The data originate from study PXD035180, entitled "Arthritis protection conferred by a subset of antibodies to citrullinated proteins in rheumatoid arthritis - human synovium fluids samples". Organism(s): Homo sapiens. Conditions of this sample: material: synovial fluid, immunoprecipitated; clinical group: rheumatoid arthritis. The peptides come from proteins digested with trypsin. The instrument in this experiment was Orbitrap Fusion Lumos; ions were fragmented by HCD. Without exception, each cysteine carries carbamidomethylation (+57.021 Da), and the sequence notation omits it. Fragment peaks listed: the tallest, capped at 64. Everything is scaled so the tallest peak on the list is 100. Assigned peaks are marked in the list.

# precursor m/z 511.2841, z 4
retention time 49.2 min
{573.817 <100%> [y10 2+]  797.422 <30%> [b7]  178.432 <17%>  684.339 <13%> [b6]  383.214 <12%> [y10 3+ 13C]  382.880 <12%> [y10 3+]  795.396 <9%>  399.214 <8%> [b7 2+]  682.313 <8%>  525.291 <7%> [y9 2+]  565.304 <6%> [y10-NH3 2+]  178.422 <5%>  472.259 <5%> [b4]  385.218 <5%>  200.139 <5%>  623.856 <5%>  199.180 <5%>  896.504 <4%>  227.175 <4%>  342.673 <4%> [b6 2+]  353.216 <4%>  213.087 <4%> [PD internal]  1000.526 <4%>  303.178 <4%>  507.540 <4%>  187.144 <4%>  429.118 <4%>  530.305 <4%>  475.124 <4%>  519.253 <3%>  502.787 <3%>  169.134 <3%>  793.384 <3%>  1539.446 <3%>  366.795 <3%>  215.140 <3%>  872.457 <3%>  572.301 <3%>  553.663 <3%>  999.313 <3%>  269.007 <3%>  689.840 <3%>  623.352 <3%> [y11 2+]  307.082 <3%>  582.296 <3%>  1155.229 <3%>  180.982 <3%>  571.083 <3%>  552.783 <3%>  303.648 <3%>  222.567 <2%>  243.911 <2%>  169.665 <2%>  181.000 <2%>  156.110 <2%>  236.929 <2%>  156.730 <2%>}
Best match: M(ox)KPVPDLVPGNFKSQLQK
Reliability: fairly high, 90%
Calculated monoisotopic mass: 2041.1030 Da | Error: +2.1 ppm | Intensity explained: 54% | Bonds covered: 5 of 17 | Taxon: Homo sapiens | Precursor neutral mass: 2041.107 Da